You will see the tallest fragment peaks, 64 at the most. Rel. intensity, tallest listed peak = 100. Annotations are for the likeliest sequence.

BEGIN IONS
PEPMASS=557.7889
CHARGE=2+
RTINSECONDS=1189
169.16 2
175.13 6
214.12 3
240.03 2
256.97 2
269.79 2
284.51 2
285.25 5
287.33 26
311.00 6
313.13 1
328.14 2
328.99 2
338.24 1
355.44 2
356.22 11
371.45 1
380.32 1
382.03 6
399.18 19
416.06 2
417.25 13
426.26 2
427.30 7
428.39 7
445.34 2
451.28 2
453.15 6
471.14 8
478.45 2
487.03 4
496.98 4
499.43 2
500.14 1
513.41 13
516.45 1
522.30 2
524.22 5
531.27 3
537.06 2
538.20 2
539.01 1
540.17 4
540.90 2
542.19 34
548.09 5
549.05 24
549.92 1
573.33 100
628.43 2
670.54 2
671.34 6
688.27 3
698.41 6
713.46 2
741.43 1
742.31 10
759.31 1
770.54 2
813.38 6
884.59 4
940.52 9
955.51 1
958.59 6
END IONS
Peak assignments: 175.13 [y1+], 214.12 [b3+], 285.25 [b4+], 287.33 [y6++], 328.14 [a5+], 356.22 [b5+], 399.18 [a6+], 445.34 [y4+], 451.28 [y10++], 513.41 [y12-H2O++], 522.30 [y12++], 524.22 [b7-H2O+], 542.19 [b7+], 549.05 [p-H2O++], 573.33 [y6+], 671.34 [y7-NH3+], 742.31 [y8-NH3+], 813.38 [y9-NH3+], 940.52 [b12+]
Best hit: AAAAAADGAGGRR (near certain)
Modifications: none; Molecular formula: C43H75N19O16; Precursor error: -0.6 ppm; Share of listed intensity explained: 67%; Observed mass: 1113.563 Da; Termini: one end was not made by the enzyme; Order taken from the database: A6-D7, G8-A9, G10-R12

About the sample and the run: The sample analysed here came from Nephila pilipes. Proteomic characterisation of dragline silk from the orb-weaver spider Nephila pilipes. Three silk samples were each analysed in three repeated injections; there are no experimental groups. Protease: trypsin. MS/MS acquired on LTQ Orbitrap. Fragment tolerance: 0.5 m/z.